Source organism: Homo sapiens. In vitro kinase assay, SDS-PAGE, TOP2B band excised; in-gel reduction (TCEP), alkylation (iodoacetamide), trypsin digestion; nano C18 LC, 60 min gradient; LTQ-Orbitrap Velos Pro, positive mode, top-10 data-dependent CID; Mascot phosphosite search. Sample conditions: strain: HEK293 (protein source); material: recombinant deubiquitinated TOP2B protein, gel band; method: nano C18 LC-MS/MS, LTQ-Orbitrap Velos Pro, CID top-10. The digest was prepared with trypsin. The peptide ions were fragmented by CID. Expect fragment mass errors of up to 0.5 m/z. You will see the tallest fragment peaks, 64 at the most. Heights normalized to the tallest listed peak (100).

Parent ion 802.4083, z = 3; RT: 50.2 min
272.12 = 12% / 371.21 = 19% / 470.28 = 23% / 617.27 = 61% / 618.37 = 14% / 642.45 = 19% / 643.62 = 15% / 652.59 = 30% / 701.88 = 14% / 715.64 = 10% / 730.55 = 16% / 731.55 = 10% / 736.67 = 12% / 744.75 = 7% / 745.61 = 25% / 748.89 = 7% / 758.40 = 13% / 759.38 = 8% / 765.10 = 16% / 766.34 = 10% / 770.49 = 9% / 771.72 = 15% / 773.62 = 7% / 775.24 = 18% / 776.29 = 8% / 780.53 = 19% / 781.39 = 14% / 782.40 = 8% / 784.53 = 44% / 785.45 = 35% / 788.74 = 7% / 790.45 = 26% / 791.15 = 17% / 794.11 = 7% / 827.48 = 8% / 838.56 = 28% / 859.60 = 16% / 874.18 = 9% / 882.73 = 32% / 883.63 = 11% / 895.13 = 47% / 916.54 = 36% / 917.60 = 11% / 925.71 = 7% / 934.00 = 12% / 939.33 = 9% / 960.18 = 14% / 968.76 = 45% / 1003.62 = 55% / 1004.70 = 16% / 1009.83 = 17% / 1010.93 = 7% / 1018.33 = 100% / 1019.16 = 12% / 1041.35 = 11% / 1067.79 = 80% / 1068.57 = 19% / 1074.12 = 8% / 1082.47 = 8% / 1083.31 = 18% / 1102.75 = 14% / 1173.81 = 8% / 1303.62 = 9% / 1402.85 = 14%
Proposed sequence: unassigned